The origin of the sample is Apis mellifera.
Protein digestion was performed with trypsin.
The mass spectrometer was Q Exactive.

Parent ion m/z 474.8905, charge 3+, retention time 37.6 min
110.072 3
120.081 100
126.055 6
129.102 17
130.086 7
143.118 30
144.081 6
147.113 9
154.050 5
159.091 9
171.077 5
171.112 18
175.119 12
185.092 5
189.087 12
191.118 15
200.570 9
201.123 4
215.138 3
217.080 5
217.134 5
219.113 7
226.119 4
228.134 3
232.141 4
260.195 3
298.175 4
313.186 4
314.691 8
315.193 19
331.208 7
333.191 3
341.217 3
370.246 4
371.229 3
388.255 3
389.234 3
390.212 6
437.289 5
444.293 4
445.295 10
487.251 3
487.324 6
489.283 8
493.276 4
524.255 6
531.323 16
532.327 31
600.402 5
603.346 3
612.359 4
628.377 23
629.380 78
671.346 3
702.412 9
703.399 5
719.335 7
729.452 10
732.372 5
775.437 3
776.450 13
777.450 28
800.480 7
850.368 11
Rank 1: SEIDKMDDVGWK
Probability correct: 90%
Close rivals: -
Elemental formula: C61H95N15O22S
Theoretical neutral mass: 1421.6497 Da
Error: -0.0 ppm
Share of listed intensity explained: 14%
Backbone bonds with an ion: 7 of 11
Taxon: Apis mellifera
Neutral mass: 1421.650 Da
Order not fixed by the main ion series: S1-E2, I3-K5
Peak labels: y1-H2O at 129.102; a2 at 189.087; y7 at 850.368; y1 at 147.113; imm. W at 159.091; y4 at 489.283; y1-NH3 at 130.086; y6 at 719.335; y3 at 390.212; b2 at 217.080; y2 at 333.191